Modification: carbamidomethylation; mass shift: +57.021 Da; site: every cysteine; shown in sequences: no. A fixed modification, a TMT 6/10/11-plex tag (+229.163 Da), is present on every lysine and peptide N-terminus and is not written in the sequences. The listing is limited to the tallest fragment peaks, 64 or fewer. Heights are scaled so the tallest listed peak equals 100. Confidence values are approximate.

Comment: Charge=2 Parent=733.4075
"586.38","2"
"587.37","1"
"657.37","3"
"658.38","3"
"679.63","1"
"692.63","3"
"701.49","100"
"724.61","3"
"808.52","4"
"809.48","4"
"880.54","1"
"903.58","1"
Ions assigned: 903.58 = b6, 724.61 = prec-H2O++
Match: TLMNTIM[+15.9949]QLR, 50%; alternatively TLM[+15.9949]NTIMQLR, 5%
Observed mass: 1464.800 Da

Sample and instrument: The sample was taken from Homo sapiens. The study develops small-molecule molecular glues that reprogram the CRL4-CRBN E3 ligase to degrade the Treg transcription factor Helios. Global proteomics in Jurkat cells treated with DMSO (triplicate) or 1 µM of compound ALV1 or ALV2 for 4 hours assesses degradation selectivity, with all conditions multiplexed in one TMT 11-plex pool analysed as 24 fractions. Sample conditions: run type: fraction series; strain: Jurkat; material: cells; health: T-cell acute lymphoblastic leukemia cell line; time: 4 hours; tmt channels: vehicle (DMSO) x3, ALV1 1 µM, ALV2 1 µM; fraction: 8. Digestion protease: trypsin. These are CID spectra acquired on Orbitrap Fusion Lumos. MS2 resolution: low (0.5 m/z tolerance).